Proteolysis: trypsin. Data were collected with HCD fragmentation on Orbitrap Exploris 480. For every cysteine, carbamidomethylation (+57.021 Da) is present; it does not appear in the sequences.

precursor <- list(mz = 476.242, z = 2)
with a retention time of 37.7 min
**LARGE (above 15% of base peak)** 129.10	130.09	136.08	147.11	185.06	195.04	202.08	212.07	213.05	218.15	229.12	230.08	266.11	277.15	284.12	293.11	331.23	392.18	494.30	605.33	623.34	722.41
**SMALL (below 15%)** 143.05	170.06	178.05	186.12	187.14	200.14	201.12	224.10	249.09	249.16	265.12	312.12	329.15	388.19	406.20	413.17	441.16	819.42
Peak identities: y1 at 147.11, y2 at 218.15, y3 at 331.23, y4 at 494.30, y5 at 623.34, y6 at 722.41, b2 at 230.08, b3 at 329.15, y1-18 at 129.10, y1-17 at 130.09, y2-18 at 200.14, y2-17 at 201.12, y5-18 at 605.33, y7-17 at 819.42, b2-18 at 212.07, b2-17 at 213.05, b3-17 at 312.12, b4-17 at 441.16, a2 at 202.08, int. VE at 229.12, int. YL-28 at 249.16, int. EY-28 at 265.12, int. YL at 277.15, int. EY at 293.11, int. EYL-18 at 388.19, int. VEY at 392.18, int. EYL at 406.20, imm(Y) at 136.08
Suggested sequence: DNVEYLAK
Reliability: confident, 99%
Mods: none; Molecular formula: C42H66N10O15; Calculated monoisotopic mass: 950.4709 Da; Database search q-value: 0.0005; Measured neutral mass: 950.469 Da; Residues the ladder does not order: D1-N2